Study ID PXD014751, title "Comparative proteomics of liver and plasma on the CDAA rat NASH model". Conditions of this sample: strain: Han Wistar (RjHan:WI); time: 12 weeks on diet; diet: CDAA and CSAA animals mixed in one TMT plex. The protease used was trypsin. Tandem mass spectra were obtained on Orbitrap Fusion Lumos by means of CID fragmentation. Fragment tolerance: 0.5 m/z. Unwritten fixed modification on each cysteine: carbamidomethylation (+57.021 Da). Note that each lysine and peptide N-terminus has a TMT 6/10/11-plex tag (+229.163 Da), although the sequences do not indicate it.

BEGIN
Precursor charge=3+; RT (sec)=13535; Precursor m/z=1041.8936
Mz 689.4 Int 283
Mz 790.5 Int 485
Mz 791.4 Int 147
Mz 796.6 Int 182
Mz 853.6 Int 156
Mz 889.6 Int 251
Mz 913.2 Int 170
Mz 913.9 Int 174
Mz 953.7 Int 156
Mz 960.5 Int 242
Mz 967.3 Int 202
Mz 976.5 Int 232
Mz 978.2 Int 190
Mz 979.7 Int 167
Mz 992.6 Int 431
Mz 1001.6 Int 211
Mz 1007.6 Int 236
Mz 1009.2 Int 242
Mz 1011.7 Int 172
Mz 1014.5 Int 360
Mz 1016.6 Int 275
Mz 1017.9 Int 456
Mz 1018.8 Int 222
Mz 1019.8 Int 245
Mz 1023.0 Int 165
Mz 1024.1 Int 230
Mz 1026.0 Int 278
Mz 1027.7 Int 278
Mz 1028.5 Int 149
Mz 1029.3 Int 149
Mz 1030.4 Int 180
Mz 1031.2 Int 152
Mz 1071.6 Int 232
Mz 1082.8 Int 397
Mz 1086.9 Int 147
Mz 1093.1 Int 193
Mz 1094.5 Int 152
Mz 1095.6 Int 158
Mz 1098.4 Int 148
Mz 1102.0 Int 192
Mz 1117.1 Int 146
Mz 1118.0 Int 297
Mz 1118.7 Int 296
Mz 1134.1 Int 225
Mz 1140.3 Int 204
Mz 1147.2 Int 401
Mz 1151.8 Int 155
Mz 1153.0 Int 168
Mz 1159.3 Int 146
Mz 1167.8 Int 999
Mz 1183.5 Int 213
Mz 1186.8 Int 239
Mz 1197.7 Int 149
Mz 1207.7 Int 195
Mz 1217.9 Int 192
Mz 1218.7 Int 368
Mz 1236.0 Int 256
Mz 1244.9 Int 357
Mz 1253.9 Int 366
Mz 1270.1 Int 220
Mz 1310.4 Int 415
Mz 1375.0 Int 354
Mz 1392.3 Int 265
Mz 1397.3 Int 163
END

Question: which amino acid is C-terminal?
It is lysine (K).

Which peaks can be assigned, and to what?
689.4 [y4], 790.5 [y5 +T], 889.6 [y6 +V], 960.5 [y7 +A], 1016.6 [b6], 796.6 [b11^2+], 1017.9 [b15^2+], 1082.8 [b16^2+ +E], 1118.0 [b17^2+ +A], 1167.8 [b18^2+ +V], 1253.9 [b20^2+ +TA], 1310.4 [b21^2+ +I], 1375.0 [b22^2+ +E], 1071.6 [y8-18], 791.4 [y5 isotope]

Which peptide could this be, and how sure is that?
LFYEHPIFSEVISDQEAVTAIEK 99%

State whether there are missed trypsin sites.
None.

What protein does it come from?
L-serine dehydratase/L-threonine deaminase (Sds, P09367), residues 271 to 293.

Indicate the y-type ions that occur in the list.
y4, y5, y6 and y7.

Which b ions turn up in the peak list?
b6, b11, b15, b16, b17, b18, b20, b21 and b22.